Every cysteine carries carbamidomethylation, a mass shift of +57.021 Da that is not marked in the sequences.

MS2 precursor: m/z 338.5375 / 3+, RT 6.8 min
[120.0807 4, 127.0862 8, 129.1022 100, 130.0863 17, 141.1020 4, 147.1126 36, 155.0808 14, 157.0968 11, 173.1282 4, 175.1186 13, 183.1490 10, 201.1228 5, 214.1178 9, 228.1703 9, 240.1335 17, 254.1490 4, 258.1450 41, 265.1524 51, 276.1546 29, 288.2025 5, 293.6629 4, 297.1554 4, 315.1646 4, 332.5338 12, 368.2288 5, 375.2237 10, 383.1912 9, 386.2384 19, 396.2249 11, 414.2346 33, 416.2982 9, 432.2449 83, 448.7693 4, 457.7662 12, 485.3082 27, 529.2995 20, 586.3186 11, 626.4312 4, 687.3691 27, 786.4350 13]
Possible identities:
* VKVTGPGVEK (confidence 99%)
Modified residues: none
Molecular formula: C45H80N12O14
Calculated monoisotopic mass: 1012.5917 Da
Mass error: -1.0 ppm
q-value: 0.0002
From protein: Filamin-A (Flna, A0A2B4S6V6)
Residues: 1000-1009
Organism: Stylophora pistillata
Matched peaks: 127.09 (int(GP-CO)), 129.10 (y1-H2O), 130.09 (y1-NH3), 147.11 (y1), 155.08 (int(GP)), 157.10 (int(GV)), 173.13 (int(VT-CO)), 201.12 (int(VT)), 228.17 (b2), 254.15 (int(PGV)), 258.15 (y2-H2O), 265.15 (y5^2), 276.15 (y2), 293.66 (y6^2), 332.53 (parent-H2O^3), 375.22 (y3), 383.19 (int(PGVE)), 386.24 (int(KVTG)), 414.23 (y4-H2O), 432.24 (y4), 457.77 (y9^2), 485.31 (b5), 529.30 (y5), 586.32 (y6), 687.37 (y7), 786.44 (y8)

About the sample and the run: The sample is from Stylophora pistillata. Sample details: material: whole body tissue; treatment: seawater pCO2 ~940 ppm; time: 62 days; medium: seawater at 28 C; method: Q Exactive HF, label-free. The sample was digested using trypsin. The spectra were recorded with HCD fragmentation.